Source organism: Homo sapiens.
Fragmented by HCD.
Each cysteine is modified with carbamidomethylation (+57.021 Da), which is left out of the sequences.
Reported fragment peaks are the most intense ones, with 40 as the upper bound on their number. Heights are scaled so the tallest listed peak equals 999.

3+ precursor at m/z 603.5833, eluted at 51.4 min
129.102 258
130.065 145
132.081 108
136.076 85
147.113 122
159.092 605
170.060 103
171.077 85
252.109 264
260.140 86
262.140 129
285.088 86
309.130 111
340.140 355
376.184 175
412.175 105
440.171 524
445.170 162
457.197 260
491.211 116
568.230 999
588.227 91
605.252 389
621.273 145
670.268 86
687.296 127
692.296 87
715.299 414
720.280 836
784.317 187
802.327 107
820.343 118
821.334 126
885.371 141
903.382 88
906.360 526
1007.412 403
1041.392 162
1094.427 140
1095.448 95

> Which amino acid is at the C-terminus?
Lysine [K].

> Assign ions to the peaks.
147.11: y1 +K, 262.14: y2 +D, 376.18: y3 +N, 491.21: y4 +D, 605.25: y5 +N, 720.28: y6 +D, 906.36: y7 +W, 1007.41: y8 +T, 252.11: b2 +HN, 309.13: b3 +G, 440.17: b4 +M, 568.23: b5 +Q, 715.30: b6 +F, 802.33: b7 +S, 903.38: b8 +T, 129.10: y1-H2O, 588.23: y5-NH3, 445.17: y7-NH3 2+, 784.32: b7-H2O, 885.37: b8-H2O, 412.18: a4, 159.09: immonium W

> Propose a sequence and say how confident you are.
1) HNGMQFSTWDNDNDK [99%]

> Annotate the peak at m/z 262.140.
Peak at m/z 262.140, assigned y2: the last 2 residues (DK), charge 1+.

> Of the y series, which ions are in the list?
y1, y2, y3, y4, y5, y6, y7 and y8.

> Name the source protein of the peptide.
Fibrinogen gamma chain (FGG, P02679), residues 333 to 347.

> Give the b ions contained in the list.
b2, b3, b4, b5, b6, b7 and b8.